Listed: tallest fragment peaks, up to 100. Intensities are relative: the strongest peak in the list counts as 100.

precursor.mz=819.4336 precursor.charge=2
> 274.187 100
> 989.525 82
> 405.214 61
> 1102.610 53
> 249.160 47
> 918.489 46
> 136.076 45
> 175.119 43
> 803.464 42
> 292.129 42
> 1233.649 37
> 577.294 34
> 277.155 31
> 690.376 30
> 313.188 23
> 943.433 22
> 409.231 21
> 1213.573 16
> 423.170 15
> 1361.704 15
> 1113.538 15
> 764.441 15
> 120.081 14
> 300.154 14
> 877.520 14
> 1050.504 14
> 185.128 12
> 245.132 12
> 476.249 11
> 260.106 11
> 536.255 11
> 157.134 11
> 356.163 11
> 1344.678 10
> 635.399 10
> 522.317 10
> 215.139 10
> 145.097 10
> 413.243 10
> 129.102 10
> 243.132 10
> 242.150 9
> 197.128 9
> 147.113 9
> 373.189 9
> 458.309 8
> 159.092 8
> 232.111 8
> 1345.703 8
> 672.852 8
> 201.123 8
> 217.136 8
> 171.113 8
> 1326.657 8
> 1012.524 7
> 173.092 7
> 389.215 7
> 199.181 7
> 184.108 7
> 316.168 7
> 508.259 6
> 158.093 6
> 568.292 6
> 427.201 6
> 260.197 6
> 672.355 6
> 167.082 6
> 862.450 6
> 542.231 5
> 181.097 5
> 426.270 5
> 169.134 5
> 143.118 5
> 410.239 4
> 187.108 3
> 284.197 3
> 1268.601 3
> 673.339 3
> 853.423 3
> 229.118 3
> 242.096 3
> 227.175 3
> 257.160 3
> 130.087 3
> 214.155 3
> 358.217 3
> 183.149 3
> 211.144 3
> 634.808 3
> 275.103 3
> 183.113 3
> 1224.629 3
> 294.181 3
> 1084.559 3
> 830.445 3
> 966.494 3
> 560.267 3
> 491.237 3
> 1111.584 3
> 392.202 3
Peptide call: IYQMLADLITSDVR (0.99)
Mods: none
Formula: C72H120N18O23S
Calculated monoisotopic mass: 1636.8494 Da
Bonds covered: 12 of 13
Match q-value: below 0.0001
Observed mass: 1636.853 Da
Residues whose order the peaks leave open: I1-Y2
Peak identities: y_1 (175.119), y_2 (274.187), y_3 (389.215), y_4 (476.249), y_5 (577.294), y_6 (690.376), y_7 (803.464), y_8 (918.489), y_9 (989.525), y_10 (1102.610), y_11 (1233.649), y_12 (1361.704), b_2 (277.155), b_3 (405.214), b_4 (536.255), y_1-NH3 (158.093), y_2-NH3 (257.160), y_5-NH3 (560.267), y_12-NH3 (1344.678), y_12-NH3^2 (672.852), a_2 (249.160), a_4 (508.259), int. LA-CO (157.134), int. LA (185.128), int. IT-H2O (197.128), int. LI-CO (199.181), int. DL-CO (201.123), int. IT (215.139), int. ML-CO (217.136), int. LI (227.175), int. DL (229.118), int. QM-CO (232.111), int. ML (245.132), int. QM (260.106), int. YQ (292.129), int. LAD (300.154), int. MLA (316.168), int. QML (373.189), int. YQM (423.170), Imm-Y (136.076)
Probable second peptide in the scan: LGLELGLPYDMVYR/2 at m/z 819.93, with b_2 (171.113), b_3 (284.197), y_4 (568.292), y_7 (943.433), y_9 (1113.538)

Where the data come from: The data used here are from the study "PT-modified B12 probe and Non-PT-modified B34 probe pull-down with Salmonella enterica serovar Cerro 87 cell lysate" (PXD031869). Sample: Salmonella enterica subsp. enterica serovar Cerro. The protease here was trypsin. Spectrometer: Q Exactive.